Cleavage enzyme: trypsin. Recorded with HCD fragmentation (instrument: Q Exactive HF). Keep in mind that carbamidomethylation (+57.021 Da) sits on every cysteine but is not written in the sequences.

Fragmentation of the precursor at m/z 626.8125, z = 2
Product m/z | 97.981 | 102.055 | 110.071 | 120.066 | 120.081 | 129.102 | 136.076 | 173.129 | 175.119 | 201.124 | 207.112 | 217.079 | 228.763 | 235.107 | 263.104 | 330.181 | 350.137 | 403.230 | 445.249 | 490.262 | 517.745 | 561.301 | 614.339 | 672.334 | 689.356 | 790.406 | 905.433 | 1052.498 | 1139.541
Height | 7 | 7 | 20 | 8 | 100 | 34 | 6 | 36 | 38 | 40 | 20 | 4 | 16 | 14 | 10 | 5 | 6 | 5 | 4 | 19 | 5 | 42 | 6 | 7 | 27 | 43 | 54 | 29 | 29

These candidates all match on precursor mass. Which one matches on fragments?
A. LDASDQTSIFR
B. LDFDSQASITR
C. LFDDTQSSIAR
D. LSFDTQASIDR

Option D, LSFDTQASIDR.

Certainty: secure
Annotated peaks: y1 +R (175.12) | y3 +ID (403.23) | y4 +S (490.26) | y5 +A (561.30) | y6 +Q (689.36) | y7 +T (790.41) | y8 +D (905.43) | y9 +F (1052.50) | y10 +S (1139.54) | b2 +LS (201.12) | y6-NH3 (672.33) | y9-H2O 2+ (517.75) | b3-H2O (330.18) | a2 (173.13) | int. SF-CO (207.11) | int. SF (235.11) | int. FD (263.10) | int. SFD (350.14) | Imm-F (120.08)